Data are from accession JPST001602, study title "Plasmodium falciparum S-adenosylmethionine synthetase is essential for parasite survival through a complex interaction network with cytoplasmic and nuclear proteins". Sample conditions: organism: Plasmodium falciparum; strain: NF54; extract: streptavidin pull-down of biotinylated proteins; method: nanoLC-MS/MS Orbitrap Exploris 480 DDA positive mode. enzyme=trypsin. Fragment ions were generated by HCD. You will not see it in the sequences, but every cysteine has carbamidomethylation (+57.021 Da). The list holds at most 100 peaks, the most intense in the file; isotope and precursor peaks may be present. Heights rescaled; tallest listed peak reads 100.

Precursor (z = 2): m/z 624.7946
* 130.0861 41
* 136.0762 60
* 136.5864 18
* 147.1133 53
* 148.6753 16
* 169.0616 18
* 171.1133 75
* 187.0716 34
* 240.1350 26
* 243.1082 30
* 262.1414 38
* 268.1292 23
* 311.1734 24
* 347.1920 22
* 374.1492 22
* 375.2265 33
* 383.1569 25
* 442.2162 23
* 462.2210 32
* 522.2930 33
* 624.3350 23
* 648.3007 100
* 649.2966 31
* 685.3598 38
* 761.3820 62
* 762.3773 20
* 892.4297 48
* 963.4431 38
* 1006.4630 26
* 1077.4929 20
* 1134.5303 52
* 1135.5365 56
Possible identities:
1. EGVDYYFIDK 99%
Modified residues: none | Elemental formula: C59H81N11O19 | Backbone bonds with an ion: 7 of 9 | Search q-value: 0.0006 | Order not shown by the fragments: E1-G2, D4-Y5
Fragment assignments: 130.0861 is y1-NH3+, 136.0762 is immonium Y, 147.1133 is y1+, 169.0616 is b2-H2O+, 187.0716 is b2+, 262.1414 is y2+, 268.1292 is b3-H2O+, 375.2265 is y3+, 383.1569 is b4-H2O+, 522.2930 is y4+, 685.3598 is y5+, 963.4431 is y7+